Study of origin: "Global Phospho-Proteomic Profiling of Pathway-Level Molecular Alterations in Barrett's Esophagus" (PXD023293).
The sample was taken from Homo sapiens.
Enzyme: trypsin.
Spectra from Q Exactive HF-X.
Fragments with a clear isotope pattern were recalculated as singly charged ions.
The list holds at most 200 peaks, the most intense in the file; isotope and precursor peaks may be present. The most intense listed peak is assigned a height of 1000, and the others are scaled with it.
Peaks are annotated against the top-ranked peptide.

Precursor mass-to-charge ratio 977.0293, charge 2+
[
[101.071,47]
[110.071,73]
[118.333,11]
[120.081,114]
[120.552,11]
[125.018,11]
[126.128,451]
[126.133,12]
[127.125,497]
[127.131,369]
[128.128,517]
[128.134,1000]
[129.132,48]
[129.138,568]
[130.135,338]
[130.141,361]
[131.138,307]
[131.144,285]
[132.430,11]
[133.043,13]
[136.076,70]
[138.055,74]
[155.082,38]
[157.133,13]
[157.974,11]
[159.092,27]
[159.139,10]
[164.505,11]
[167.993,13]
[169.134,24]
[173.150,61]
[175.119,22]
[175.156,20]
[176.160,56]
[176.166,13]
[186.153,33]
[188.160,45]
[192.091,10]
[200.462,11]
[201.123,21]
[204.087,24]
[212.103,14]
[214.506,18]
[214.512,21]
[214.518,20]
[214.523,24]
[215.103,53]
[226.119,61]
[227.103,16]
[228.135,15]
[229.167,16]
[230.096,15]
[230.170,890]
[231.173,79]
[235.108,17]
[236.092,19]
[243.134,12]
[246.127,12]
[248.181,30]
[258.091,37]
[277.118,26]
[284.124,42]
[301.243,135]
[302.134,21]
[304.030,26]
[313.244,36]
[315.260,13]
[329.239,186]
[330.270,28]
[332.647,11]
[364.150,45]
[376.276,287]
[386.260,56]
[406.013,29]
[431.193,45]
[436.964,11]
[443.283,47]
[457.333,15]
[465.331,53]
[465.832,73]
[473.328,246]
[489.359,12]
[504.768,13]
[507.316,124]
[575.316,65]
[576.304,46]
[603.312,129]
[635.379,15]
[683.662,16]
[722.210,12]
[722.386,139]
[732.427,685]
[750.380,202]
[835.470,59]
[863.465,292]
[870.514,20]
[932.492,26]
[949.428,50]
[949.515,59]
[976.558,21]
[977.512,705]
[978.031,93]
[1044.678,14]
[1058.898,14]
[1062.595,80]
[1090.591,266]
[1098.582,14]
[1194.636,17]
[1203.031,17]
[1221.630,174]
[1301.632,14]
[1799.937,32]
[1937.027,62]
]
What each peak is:
| m/z | ion |
|---|---|
| 128.134 | reporter |
| 230.170 | cleaved tag |
| 732.427 | y4 |
| 129.138 | reporter |
| 128.128 | reporter |
| 127.125 | reporter |
| 126.128 | reporter |
| 127.131 | reporter |
| 130.141 | reporter |
| 130.135 | reporter |
| 131.138 | reporter |
| 863.465 | b6 |
| 376.276 | y1 |
| 131.144 | reporter |
| 1090.591 | b8 |
| 750.380 | b5 |
| 329.239 | b1 |
| 1221.630 | b9 |
| 722.386 | a5 |
| 301.243 | a1 |
| 603.312 | b4 |
| 507.316 | y2 |
| 120.081 | Imm-F |
| 1062.595 | a8 |
| 231.173 | cleaved tag M+1 |
| 575.316 | a4 |
| 226.119 | int PQ |
| 835.470 | a6 |
| 386.260 | b2 |
| 129.132 | reporter |
| 101.071 | Imm-Q |
| 443.283 | b3 |
| 228.135 | int LN |
| 635.379 | y3 |
| 133.043 | Imm-C(cam) |
| 126.133 | reporter |
Putative peptide: (+229.16)-VGGC(+57.02)FLNLMPQMK(+229.16), probability 0.99
Modified residues: a TMT 6/10/11-plex tag on the N-terminus, carbamidomethylation on C4 and a TMT 6/10/11-plex tag on K13; Calculated mass: 1952.0452 Da; Mass error: -0.6 ppm; Bond coverage: 11 of 12; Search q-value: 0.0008; Protein: Rho guanine nucleotide exchange factor 7 (ARHGEF7, Q14155); Location: 346-358; Order not shown by the fragments: N7-L8